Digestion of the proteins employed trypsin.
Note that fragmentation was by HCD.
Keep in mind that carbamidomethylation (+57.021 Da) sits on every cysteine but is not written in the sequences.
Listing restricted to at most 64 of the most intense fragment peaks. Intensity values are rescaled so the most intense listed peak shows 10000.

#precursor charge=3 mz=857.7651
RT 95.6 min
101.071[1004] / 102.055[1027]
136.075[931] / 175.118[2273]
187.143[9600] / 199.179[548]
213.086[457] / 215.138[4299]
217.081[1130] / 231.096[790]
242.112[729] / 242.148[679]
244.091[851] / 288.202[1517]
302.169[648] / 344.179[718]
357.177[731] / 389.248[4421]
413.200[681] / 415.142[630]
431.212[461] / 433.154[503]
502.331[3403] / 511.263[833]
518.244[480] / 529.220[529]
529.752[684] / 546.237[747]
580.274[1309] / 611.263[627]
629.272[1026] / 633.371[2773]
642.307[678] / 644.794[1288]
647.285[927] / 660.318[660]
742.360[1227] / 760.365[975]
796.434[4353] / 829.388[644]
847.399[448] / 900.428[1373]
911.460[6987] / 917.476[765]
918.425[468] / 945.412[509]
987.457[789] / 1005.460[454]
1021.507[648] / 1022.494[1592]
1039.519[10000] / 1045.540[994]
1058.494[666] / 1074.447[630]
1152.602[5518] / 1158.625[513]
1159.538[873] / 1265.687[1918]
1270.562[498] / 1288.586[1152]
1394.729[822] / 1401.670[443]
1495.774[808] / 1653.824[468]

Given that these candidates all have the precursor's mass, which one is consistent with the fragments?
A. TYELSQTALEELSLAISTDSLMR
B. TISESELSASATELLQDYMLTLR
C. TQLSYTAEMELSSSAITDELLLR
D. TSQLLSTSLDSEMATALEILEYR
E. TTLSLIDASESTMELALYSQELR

Option B. Matched ions (b and y): 1 for A, 20 for B, 2 for C, 1 for D and 2 for E.

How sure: 99%
Fragment annotation:
mz,ion
101.071,imm(Q)
102.055,imm(E)
136.075,imm(Y)
175.118,y1
187.143,a2
213.086,int. TE-18
215.138,b2
217.081,int. SE
231.096,int. TE
242.148,int. LQ
244.091,int. QD
288.202,y2
302.169,b3
344.179,int. TEL
357.177,int. LQD
389.248,y3
413.200,b4-18
431.212,b4
433.154,int. SESE
502.331,y4
511.263,y8-18^2
518.244,b5
629.272,b6-18
633.371,y5
647.285,b6
742.360,b7-18
760.365,b7
796.434,y6
829.388,b8-18
847.399,b8
900.428,b9-18
911.460,y7
987.457,b10-18
1005.460,b10
1021.507,y8-18
1022.494,y8-17
1039.519,y8
1058.494,b11-18
1152.602,y9
1159.538,b12-18
1265.687,y10
1288.586,b13-18
1394.729,y11
1401.670,b14-18
1495.774,y12